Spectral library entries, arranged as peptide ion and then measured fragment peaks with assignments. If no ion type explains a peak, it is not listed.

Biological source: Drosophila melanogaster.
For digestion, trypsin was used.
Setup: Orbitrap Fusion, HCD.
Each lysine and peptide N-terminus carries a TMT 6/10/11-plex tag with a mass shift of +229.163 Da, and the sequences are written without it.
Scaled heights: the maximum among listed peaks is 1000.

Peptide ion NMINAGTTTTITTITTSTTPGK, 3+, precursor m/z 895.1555
• m/z: 185.092 | int: 162 | ion: int(TT-H2O)
• m/z: 187.144 | int: 53 | ion: int(TI-CO)
• m/z: 203.102 | int: 44 | ion: int(TT)
• m/z: 215.139 | int: 64 | ion: int(TI)
• m/z: 230.170 | int: 287 | ion: intact tag
• m/z: 298.175 | int: 79 | ion: int(TTI-H2O)
• m/z: 316.186 | int: 31 | ion: int(TTI)
• m/z: 344.212 | int: 55 | ion: b1
• m/z: 376.275 | int: 184 | ion: y1
• m/z: 433.296 | int: 78 | ion: y2
• m/z: 457.241 | int: 61 | ion: b2-H2O
• m/z: 475.252 | int: 82 | ion: b2
• m/z: 530.349 | int: 1000 | ion: y3
• m/z: 588.336 | int: 142 | ion: b3
• m/z: 631.396 | int: 202 | ion: y4
• m/z: 702.379 | int: 176 | ion: b4
• m/z: 732.444 | int: 152 | ion: y5
• m/z: 773.416 | int: 151 | ion: b5
• m/z: 819.476 | int: 147 | ion: y6
• m/z: 830.438 | int: 169 | ion: b6
• m/z: 913.475 | int: 43 | ion: b7-H2O
• m/z: 920.523 | int: 112 | ion: y7
• m/z: 931.485 | int: 195 | ion: b7
• m/z: 1014.521 | int: 37 | ion: b8-H2O
• m/z: 1021.570 | int: 150 | ion: y8
• m/z: 1032.532 | int: 107 | ion: b8
• m/z: 1115.568 | int: 36 | ion: b9-H2O
• m/z: 1133.580 | int: 65 | ion: b9
• m/z: 1216.616 | int: 121 | ion: b10-H2O
• m/z: 1234.626 | int: 75 | ion: b10
• m/z: 1347.713 | int: 33 | ion: b11
• m/z: 1348.714 | int: 36 | ion: b11 M+1
Conf.: very strong, 99%

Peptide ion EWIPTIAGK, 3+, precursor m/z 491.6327
• m/z: 157.133 | int: 21 | ion: int(IA-CO)
• m/z: 159.091 | int: 13 | ion: immonium W
• m/z: 171.112 | int: 85 | ion: int(PT-CO)
• m/z: 181.097 | int: 133 | ion: int(PT-H2O)
• m/z: 185.128 | int: 14 | ion: int(IA)
• m/z: 199.107 | int: 87 | ion: int(PT)
• m/z: 230.170 | int: 198 | ion: intact tag
• m/z: 294.180 | int: 26 | ion: int(IPT-H2O)
• m/z: 312.191 | int: 10 | ion: int(IPT)
• m/z: 331.217 | int: 63 | ion: a1
• m/z: 359.212 | int: 427 | ion: b1
• m/z: 376.274 | int: 166 | ion: y1
• m/z: 433.296 | int: 844 | ion: y2
• m/z: 504.333 | int: 975 | ion: y3
• m/z: 517.296 | int: 183 | ion: a2
• m/z: 545.290 | int: 979 | ion: b2
• m/z: 617.417 | int: 222 | ion: y4
• m/z: 630.379 | int: 211 | ion: a3
• m/z: 658.374 | int: 1000 | ion: b3
• m/z: 718.464 | int: 107 | ion: y5
• m/z: 755.427 | int: 38 | ion: b4
• m/z: 797.506 | int: 22 | ion: y6-H2O
• m/z: 815.517 | int: 37 | ion: y6
• m/z: 828.480 | int: 46 | ion: a5
• m/z: 838.464 | int: 249 | ion: b5-H2O
• m/z: 856.474 | int: 222 | ion: b5
Conf.: very strong, 99%

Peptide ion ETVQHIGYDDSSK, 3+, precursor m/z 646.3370
• m/z: 136.076 | int: 37 | ion: immonium Y
• m/z: 223.155 | int: 42 | ion: y2-H2O^2+
• m/z: 230.170 | int: 150 | ion: intact tag
• m/z: 251.150 | int: 19 | ion: int(HI)
• m/z: 331.217 | int: 14 | ion: a1
• m/z: 359.212 | int: 57 | ion: b1
• m/z: 376.275 | int: 83 | ion: y1
• m/z: 403.721 | int: 16 | ion: b5-H2O^2+
• m/z: 404.211 | int: 17 | ion: b5-NH3^2+
• m/z: 412.726 | int: 194 | ion: b5^2+
• m/z: 432.265 | int: 16 | ion: a2
• m/z: 442.249 | int: 15 | ion: b2-H2O
• m/z: 460.260 | int: 152 | ion: b2
• m/z: 463.307 | int: 84 | ion: y2
• m/z: 469.268 | int: 18 | ion: b6^2+
• m/z: 497.779 | int: 39 | ion: b7^2+
• m/z: 531.333 | int: 56 | ion: a3
• m/z: 541.318 | int: 23 | ion: b3-H2O
• m/z: 550.339 | int: 228 | ion: y3
• m/z: 559.328 | int: 325 | ion: b3
• m/z: 659.392 | int: 120 | ion: a4
• m/z: 665.366 | int: 152 | ion: y4
• m/z: 669.376 | int: 13 | ion: b4-H2O
• m/z: 687.386 | int: 1000 | ion: b4
• m/z: 762.382 | int: 13 | ion: y5-H2O
• m/z: 780.393 | int: 137 | ion: y5
• m/z: 796.451 | int: 47 | ion: a5
• m/z: 824.446 | int: 101 | ion: b5
• m/z: 943.456 | int: 68 | ion: y6
• m/z: 982.467 | int: 26 | ion: y7-H2O
• m/z: 1000.478 | int: 353 | ion: y7
• m/z: 1113.561 | int: 60 | ion: y8
Conf.: very strong, 99%